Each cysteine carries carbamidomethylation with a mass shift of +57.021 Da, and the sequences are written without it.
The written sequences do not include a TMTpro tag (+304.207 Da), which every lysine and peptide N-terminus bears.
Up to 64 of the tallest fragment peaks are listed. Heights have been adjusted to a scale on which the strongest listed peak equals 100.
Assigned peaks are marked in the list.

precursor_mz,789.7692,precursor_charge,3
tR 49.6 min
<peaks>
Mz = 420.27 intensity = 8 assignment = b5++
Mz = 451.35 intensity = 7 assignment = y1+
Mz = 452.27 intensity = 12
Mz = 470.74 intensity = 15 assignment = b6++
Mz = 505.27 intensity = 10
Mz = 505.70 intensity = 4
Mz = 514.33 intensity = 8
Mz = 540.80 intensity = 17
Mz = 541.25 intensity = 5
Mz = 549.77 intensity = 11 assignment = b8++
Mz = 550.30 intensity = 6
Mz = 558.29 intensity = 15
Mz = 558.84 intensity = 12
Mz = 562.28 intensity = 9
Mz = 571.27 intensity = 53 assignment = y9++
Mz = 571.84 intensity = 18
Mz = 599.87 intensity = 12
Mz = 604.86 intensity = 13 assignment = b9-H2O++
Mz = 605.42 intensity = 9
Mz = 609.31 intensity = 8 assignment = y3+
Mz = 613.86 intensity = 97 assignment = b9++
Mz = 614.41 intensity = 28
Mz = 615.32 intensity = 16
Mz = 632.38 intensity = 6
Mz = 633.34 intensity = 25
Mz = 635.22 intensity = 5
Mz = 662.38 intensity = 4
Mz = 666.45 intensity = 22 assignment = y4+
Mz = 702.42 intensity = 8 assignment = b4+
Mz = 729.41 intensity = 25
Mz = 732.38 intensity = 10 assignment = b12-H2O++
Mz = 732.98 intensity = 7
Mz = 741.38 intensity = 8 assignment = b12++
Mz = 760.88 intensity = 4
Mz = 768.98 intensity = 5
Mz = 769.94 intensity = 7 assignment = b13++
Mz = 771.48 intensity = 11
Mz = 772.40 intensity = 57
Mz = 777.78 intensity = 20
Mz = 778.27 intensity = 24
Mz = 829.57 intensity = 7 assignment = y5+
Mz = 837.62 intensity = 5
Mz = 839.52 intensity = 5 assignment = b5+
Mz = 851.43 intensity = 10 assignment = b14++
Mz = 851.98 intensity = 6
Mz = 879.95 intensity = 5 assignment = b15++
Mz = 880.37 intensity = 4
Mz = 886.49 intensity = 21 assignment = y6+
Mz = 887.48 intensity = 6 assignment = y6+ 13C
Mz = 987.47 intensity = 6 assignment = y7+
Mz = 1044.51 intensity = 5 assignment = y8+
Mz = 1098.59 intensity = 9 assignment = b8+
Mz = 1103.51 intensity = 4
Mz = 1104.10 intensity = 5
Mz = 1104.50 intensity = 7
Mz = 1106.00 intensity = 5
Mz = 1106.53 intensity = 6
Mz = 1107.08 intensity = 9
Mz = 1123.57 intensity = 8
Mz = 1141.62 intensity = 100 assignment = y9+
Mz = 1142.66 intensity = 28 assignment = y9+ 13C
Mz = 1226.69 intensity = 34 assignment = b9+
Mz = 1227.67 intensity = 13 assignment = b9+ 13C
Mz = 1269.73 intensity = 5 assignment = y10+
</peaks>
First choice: AVINHTSAQPGTGYGGTK
Estimated probability: 99%
Other possibilities: none found
Elemental formula: C91[13C]14H169N25[15N]4O32; Calculated mass: 2366.2840 Da; Matched intensity: 55%; From protein: Alpha-amylase (KY5_2222, A0A291Q620); Position in protein: 132-149; Residues the ladder does not order: A1-N4, S7-A8, G16-T17

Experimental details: Taxon: Streptomyces formicae. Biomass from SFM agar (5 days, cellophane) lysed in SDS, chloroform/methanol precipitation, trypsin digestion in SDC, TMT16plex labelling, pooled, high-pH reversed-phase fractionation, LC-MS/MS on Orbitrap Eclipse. The digesting enzyme was trypsin. Instrument used: Orbitrap Eclipse. Fragmentation used: CID. Fragment m/z values are accurate only to about 0.5.